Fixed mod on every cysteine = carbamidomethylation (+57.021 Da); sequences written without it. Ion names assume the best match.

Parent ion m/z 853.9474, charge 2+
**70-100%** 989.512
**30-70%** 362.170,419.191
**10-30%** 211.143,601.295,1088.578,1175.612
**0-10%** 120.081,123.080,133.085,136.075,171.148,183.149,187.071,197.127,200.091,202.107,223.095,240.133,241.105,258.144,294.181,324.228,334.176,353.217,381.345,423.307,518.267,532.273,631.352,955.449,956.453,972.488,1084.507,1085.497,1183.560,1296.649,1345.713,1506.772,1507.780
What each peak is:
- y4, 518.27
- y5 +I, 631.35
- y8 +PNF, 989.51
- y9 +V, 1088.58
- y10 +S, 1175.61
- y12 +GL, 1345.71
- b3 +[Formyl]-GYI, 362.17
- b4 +G, 419.19
- b5 +L, 532.27
- y8-17, 972.49
- b6-18, 601.30
- a3, 334.18
- internal VP, 197.13
- internal GLS-18, 240.13
- internal GLS, 258.14
- immonium F, 120.08
- immonium Y, 136.08
Best candidate: [Formyl]-GYIGLSVPNFIQTNR
Match confidence: 90%
Could also be: n/a
Modifications: formylation on the N-terminus | Formula: C77H119N21O23 | From protein: Type IX secretion system membrane protein PorP/SprF (Fjoh_3951, A5FCV6) | Location: 162-176 | Protein's organism: Flavobacterium johnsoniae | Observed mass: 1705.880 Da | Residues whose order the peaks leave open: G1-I3, P8-F10, Q12-R15

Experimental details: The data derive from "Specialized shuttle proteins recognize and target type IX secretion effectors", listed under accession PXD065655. Sample organism: Flavobacterium johnsoniae. Sample conditions: strain: CJ1827 (streptomycin-resistant derivative of ATCC 17061); material: cell lysate; medium: Casitone Yeast Extract (CYE); extract: anti-GFP co-immunoprecipitation after DSSO cross-linking. Digest: trypsin. MS used: Q Exactive Plus. Fragments with a clear isotope pattern were recalculated as singly charged ions.